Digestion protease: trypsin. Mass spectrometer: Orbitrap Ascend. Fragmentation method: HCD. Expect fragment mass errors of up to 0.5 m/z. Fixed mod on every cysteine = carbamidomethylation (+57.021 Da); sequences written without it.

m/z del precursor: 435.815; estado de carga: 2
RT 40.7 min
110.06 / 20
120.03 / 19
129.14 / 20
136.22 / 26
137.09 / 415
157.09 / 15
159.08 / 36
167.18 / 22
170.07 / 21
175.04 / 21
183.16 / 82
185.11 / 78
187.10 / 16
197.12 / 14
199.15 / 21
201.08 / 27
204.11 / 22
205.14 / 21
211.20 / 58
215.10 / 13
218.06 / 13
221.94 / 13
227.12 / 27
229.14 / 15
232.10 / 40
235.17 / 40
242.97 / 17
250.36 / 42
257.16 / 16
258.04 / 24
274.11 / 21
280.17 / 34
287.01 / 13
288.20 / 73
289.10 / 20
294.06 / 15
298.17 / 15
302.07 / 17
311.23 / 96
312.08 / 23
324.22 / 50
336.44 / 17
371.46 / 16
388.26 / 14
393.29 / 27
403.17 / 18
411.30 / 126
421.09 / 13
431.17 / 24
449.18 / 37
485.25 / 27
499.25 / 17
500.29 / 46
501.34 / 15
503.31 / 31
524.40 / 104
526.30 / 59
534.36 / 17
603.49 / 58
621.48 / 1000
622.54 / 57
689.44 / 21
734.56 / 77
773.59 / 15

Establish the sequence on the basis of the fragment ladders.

Precursor record: m/z 435.815 | charge 2+ | neutral mass 869.615 Da.

y series, read from the C-terminus, beginning at water plus a proton (19.018):
y? 185.11: +166.09 = an open gap
y? 411.30: +226.19 = a gap that may be E + P, or L/I + L/I (this step gives no order)
y? 524.40: +113.10 = L/I
y? 621.48: +97.08 = P
y? 734.56: +113.08 = L/I
Remainder from the last y ion to MH+: 136.06 = an open gap

These singly charged ions give only part of the sequence: (136.06 Da)LPL(226.19 Da)(166.09 Da). L = Leu or Ile.

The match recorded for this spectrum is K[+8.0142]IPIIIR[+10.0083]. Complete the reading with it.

136.06 = K[+8.0142] (calculated 136.109)
226.19 = II (calculated 226.168)
166.09 = R[+10.0083] (calculated 166.109)
Calculated mass 869.618 Da; observed 869.615 Da.

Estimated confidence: near certain, 99%
Annotation:
- 167.18: y1-18
- 185.11: y1
- 250.36: b2
- 280.17: y2-18
- 311.23: y5^2+
- 393.29: y3-18
- 411.30: y3
- 524.40: y4
- 603.49: y5-18
- 621.48: y5
- 622.54: y5 M+1
- 734.56: y6